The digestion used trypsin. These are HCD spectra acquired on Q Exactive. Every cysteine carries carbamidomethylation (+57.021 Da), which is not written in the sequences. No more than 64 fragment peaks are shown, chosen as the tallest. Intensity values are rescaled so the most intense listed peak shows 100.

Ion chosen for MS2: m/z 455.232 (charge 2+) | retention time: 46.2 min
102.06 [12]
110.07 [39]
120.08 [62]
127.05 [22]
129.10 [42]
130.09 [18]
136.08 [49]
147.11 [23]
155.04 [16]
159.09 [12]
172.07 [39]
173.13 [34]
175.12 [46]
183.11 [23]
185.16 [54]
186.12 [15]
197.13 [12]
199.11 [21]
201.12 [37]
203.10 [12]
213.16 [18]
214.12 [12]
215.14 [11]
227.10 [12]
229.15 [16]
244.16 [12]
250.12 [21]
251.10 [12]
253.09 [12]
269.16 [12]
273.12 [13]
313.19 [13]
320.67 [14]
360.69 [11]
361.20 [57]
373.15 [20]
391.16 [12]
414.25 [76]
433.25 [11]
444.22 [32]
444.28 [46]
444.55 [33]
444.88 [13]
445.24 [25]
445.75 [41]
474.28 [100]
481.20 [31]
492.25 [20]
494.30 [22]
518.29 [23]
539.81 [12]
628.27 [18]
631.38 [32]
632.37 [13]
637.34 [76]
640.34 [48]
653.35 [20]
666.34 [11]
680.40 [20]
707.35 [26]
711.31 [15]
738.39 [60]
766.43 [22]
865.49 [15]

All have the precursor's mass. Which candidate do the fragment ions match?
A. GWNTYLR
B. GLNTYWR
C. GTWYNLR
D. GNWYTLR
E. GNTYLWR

E, which is GNTYLWR.

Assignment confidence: secure, 98%
Peaks accounted for: 474.28 y3, 637.34 y4, 738.39 y5, 361.20 y2, 136.08 imm. Y, 175.12 y1, 172.07 b2, 155.04 b2-17, 273.12 b3, 159.09 imm. W, 360.69 y5-18^2